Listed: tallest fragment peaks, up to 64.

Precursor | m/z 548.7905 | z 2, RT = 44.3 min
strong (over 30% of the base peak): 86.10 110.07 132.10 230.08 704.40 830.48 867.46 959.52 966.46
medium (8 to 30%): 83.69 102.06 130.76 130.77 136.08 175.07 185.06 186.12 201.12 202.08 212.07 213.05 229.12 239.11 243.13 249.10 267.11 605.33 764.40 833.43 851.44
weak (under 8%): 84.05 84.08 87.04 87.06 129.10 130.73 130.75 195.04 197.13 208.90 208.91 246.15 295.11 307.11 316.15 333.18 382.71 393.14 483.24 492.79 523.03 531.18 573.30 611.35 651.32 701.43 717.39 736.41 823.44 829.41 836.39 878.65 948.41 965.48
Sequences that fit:
#1 HEERVISNL - 99%
Modifications: none
Molecular formula: C46H77N15O16
Theoretical neutral mass: 1095.5673 Da
Error: -0.8 ppm
Matched intensity: 56%
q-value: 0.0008
Protein match: Tuftelin-interacting protein 11 (TFIP11, Q9UBB9)
Taxon: Homo sapiens
Measured neutral mass: 1095.566 Da
Residues whose order the peaks leave open: R4-V5
Ion assignments: 84.05 Imm-E-H2O, 86.10 Imm-L/I, 87.06 Imm-N, 102.06 Imm-E, 110.07 Imm-H, 132.10 y1, 201.12 internal IS, 202.08 internal SN, 229.12 y2-NH3, 239.11 a2, 246.15 y2, 249.10 b2-H2O, 267.11 b2, 316.15 y3-NH3, 333.18 y3, 382.71 b6^2+, 483.24 b8^2+, 651.32 b5, 701.43 y6, 736.41 a6, 764.40 b6, 823.44 a7, 830.48 y7, 833.43 b7-H2O, 851.44 b7, 959.52 y8, 965.48 b8

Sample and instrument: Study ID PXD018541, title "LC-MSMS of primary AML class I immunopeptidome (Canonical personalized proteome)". This sample is of Homo sapiens origin. Recorded for this sample: material: leukemic blasts; clinical group: acute myeloid leukemia; extract: MHC class I peptides. The peptides were not produced by a protease digestion step. The spectra were recorded on Q Exactive HF.